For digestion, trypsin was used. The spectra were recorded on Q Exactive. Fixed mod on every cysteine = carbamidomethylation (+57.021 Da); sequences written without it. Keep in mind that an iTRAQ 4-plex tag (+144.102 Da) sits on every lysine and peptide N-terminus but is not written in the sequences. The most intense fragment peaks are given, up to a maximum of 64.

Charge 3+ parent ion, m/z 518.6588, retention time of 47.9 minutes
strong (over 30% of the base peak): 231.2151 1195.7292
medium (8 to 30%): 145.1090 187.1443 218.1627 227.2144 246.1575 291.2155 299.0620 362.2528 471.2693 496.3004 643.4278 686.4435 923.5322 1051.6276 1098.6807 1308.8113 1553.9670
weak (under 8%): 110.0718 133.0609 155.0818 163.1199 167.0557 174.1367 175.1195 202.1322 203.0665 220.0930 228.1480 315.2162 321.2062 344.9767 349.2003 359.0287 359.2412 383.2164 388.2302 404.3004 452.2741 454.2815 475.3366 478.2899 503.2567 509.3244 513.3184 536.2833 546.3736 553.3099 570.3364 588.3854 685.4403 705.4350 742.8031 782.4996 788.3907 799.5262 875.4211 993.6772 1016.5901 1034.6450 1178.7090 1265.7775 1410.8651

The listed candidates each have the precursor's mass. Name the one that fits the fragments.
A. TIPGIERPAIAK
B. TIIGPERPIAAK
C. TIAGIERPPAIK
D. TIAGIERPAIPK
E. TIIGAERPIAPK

It is A, TIPGIERPAIAK. For the b and y ions, the match counts are 12 for A, 10 for B, 7 for C, 5 for D and 6 for E.

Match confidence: high, 99%
Fragment assignments:
| m/z | ion |
|---|---|
| 1195.7292 | y10 |
| 1553.9670 | precursor |
| 291.2155 | y1 |
| 643.4278 | y5 |
| 246.1575 | b1 |
| 145.1090 | cleaved tag |
| 362.2528 | y2 |
| 218.1627 | a1 |
| 1308.8113 | y11 |
| 1098.6807 | y9 |
| 1178.7090 | y10-NH3 |
| 553.3099 | internal-PGIER |
| 359.2412 | b2 |
| 475.3366 | y3 |
| 513.3184 | b4 |
| 782.4996 | y6-NH3 |
| 799.5262 | y6 |
| 546.3736 | y4 |